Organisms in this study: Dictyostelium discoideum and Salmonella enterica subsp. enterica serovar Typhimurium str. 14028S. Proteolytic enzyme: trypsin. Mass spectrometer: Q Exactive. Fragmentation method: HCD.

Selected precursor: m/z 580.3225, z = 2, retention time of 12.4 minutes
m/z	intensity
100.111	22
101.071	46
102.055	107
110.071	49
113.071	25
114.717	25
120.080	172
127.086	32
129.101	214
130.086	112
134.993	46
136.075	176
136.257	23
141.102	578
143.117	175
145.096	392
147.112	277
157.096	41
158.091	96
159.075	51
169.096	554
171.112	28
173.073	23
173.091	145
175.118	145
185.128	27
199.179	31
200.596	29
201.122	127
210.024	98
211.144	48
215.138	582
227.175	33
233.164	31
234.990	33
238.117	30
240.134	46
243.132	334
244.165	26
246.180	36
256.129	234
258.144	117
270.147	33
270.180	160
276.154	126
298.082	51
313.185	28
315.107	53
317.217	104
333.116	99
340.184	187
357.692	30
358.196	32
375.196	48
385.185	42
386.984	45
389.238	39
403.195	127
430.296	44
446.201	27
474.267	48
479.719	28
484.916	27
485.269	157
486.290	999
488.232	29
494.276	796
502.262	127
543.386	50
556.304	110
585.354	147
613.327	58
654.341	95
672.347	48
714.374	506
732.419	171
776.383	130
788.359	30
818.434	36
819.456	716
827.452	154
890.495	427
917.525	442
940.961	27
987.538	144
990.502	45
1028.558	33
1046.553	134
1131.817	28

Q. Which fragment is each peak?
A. 102.055 is imm(E), 120.080 is imm(F), 129.101 is y1-H2O, 130.086 is y1-NH3, 145.096 is a2, 147.112 is y1, 173.091 is b2, 238.117 is internal-PAS-H2O, 240.134 is internal-APA, 256.129 is internal-PAS, 258.144 is y2-H2O, 270.147 is b3, 276.154 is y2, 340.184 is internal-PLE, 389.238 is y3, 403.195 is internal-PASF, 485.269 is y9-H2O(2+), 486.290 is y4, 494.276 is y9(2+), 502.262 is internal-PASFV, 585.354 is y5, 732.419 is y6, 819.456 is y7, 890.495 is y8, 987.538 is y9

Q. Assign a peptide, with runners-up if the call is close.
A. TAPASFVPLEK (very high)

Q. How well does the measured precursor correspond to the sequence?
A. The theoretical m/z is 580.3215, which gives an error of +1.7 ppm.

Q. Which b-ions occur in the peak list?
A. b2 and b3.

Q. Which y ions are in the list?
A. y1, y2, y3, y4, y5, y6, y7, y8 and y9.